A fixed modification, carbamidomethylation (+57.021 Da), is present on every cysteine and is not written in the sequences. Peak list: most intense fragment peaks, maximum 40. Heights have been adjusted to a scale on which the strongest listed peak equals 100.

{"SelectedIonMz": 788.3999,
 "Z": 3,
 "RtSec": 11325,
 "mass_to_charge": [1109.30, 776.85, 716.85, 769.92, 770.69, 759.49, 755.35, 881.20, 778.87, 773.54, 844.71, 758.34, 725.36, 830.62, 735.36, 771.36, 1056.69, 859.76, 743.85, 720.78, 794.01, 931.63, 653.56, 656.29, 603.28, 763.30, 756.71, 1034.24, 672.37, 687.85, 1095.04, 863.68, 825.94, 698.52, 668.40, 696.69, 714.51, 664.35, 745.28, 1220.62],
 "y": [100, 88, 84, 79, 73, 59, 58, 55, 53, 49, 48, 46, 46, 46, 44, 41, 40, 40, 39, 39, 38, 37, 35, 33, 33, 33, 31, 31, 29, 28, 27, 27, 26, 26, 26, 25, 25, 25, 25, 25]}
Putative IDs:
  YCVQLAQIQSQITALEEQLQ - more likely than not
Ion assignments: {"759.49": "y(6)", "830.62": "y(7)", "931.63": "y(8)", "664.35": "b(5)", "735.36": "b(6)", "863.68": "b(7)", "716.85": "b(12)^2+", "859.76": "b(15)^2+", "1109.30": "b(19)^2+"}

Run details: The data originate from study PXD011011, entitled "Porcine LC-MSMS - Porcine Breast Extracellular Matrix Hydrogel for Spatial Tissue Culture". The sample comes from Sus scrofa domesticus. Protease: trypsin. Mass spectrometer used: LTQ Orbitrap Elite. Fragments were measured at unit resolution, so match them within 0.5 m/z.